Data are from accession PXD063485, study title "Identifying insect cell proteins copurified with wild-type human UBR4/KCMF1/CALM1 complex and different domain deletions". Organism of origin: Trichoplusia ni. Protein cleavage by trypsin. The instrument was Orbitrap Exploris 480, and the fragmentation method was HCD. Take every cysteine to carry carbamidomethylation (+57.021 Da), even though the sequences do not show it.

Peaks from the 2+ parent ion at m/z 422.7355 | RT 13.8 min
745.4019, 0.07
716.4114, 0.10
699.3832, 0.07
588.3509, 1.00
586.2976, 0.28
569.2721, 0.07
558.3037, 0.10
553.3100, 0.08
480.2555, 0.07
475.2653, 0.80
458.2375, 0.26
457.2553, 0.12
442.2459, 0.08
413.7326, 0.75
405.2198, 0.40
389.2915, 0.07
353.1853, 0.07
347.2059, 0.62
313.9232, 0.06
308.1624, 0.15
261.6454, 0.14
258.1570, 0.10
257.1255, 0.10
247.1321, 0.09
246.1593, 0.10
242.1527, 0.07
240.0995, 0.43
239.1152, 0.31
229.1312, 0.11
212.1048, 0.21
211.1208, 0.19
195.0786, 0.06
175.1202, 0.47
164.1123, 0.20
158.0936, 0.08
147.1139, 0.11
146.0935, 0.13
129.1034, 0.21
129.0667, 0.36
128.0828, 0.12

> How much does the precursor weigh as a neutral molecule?
From (m/z − 1.00728) × 2 we get 843.456 Da.

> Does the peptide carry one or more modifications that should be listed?
No, there is none to report.

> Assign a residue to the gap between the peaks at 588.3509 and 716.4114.
The two peaks differ by 128.0605; this matches glutamine (Q), residue mass 128.0586.

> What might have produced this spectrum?
QQLQTAR (99%)

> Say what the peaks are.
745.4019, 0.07 [none]
716.4114, 0.10 [y6]
699.3832, 0.07 [y6-NH3]
588.3509, 1.00 [y5]
586.2976, 0.28 [none]
569.2721, 0.07 [none]
558.3037, 0.10 [none]
553.3100, 0.08 [none]
480.2555, 0.07 [b4-H2O]
475.2653, 0.80 [y4]
458.2375, 0.26 [y4-NH3]
457.2553, 0.12 [y4-H2O]
442.2459, 0.08 [none]
413.7326, 0.75 [precursor-H2O 2+]
405.2198, 0.40 [none]
389.2915, 0.07 [none]
353.1853, 0.07 [b3-NH3]
347.2059, 0.62 [y3]
313.9232, 0.06 [none]
308.1624, 0.15 [none]
261.6454, 0.14 [none]
258.1570, 0.10 [none]
257.1255, 0.10 [b2]
247.1321, 0.09 [none]
246.1593, 0.10 [y2]
242.1527, 0.07 [internal QL]
240.0995, 0.43 [b2-NH3]
239.1152, 0.31 [b2-H2O]
229.1312, 0.11 [a2]
212.1048, 0.21 [none]
211.1208, 0.19 [none]
195.0786, 0.06 [none]
175.1202, 0.47 [y1]
164.1123, 0.20 [none]
158.0936, 0.08 [y1-NH3]
147.1139, 0.11 [none]
146.0935, 0.13 [none]
129.1034, 0.21 [none]
129.0667, 0.36 [none]
128.0828, 0.12 [none]